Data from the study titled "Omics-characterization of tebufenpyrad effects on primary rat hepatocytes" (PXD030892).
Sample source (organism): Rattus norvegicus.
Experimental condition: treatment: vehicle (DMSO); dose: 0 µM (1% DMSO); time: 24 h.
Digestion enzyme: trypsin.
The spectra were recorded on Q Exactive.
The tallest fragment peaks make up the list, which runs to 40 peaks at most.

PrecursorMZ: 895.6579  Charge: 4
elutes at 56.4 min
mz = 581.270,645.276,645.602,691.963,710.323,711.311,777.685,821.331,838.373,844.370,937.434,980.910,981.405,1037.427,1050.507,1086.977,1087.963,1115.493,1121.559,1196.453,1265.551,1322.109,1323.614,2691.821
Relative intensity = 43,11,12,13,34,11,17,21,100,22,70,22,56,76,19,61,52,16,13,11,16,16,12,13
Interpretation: YWC[Carbamidomethyl]HWEADENGRC[Carbamidomethyl]PVLVGTQALVQEGYEGR (0.90)
Monoisotopic mass: 3578.6096 Da; Mass error: -2.0 ppm; Matched intensity: 73%; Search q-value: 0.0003; From protein: Polymeric immunoglobulin receptor (Pigr, P15083); Organism: Rattus norvegicus; Order not shown by the fragments: Y1-V15, G26-R30
Assignments: 581.270 (y5) | 691.963 (b16+++) | 710.323 (y6) | 777.685 (b19+++) | 821.331 (y7-NH3) | 838.373 (y7) | 937.434 (y8) | 980.910 (b15++) | 1037.427 (b16++) | 1050.507 (y9) | 1086.977 (b17++) | 1115.493 (b18++) | 1121.559 (y10) | 1265.551 (b21++) | 1322.109 (b22++)